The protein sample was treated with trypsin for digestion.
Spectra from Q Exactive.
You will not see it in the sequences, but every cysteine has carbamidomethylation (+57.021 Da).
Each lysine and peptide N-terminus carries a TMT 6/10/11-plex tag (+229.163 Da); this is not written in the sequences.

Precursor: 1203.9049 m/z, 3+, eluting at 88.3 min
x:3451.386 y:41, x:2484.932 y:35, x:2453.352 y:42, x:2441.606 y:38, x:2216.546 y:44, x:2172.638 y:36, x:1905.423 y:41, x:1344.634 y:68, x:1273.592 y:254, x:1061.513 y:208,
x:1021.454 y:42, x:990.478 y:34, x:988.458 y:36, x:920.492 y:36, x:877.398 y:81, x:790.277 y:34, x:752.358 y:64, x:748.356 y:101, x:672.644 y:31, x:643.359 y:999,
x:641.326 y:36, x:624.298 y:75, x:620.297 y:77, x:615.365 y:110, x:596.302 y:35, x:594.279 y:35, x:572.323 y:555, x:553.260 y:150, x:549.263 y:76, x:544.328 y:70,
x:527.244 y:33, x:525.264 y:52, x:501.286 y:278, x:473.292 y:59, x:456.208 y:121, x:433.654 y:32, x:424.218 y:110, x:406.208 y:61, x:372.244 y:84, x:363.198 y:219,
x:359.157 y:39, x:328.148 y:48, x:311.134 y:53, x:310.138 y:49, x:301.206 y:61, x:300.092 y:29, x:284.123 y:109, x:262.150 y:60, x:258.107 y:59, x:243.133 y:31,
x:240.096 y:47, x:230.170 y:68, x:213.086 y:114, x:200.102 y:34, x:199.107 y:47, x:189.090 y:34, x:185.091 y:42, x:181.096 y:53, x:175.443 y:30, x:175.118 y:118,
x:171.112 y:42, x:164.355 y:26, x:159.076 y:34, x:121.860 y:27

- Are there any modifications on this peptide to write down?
  No modifications to list.

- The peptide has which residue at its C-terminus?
  Arginine [R].

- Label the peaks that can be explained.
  {"int. PT-CO": 171.112, "y1": 175.118, "int. PT-H2O": 181.096, "int. PD-CO": 185.091, "int. PT": 199.107, "int. AQ": 200.102, "int. PD": 213.086, "whole tag": 230.170, "int. QE-H2O": 240.096, "int. LE": 243.133, "int. QE": 258.107, "y2": 262.150, "int. APD": 284.123, "b1": 301.206, "int. TEP-H2O": 310.138, "int. TEP": 328.148, "int. TQE": 359.157, "y3": 363.198, "b2": 372.244, "int. PPTQ": 424.218, "int. PTQE": 456.208, "a3": 473.292, "b3": 501.286, "int. PTQEA": 527.244, "a4": 544.328, "y5": 549.263, "int. PPTQE": 553.260, "b4": 572.323, "a5": 615.365, "y6": 620.297, "int. PPTQEA": 624.298, "b5": 643.359, "y7": 748.356, "y8": 877.398, "b8-H2O": 920.492, "y9": 990.478, "y10": 1061.513, "y12": 1273.592, "y13": 1344.634}

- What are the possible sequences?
  AAEAAPPTQEAQGETEPTEQAPDALEQAADTSR (99%)

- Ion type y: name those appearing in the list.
  y1, y2, y3, y5, y6, y7, y8, y9, y10, y12 and y13.

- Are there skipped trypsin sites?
  Count: 0.

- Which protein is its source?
  Cell cycle and apoptosis regulator protein 2 (CCAR2, Q8N163), residues 447 to 479.

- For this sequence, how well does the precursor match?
  The calculated m/z is 1203.9045, so the error is +0.3 ppm.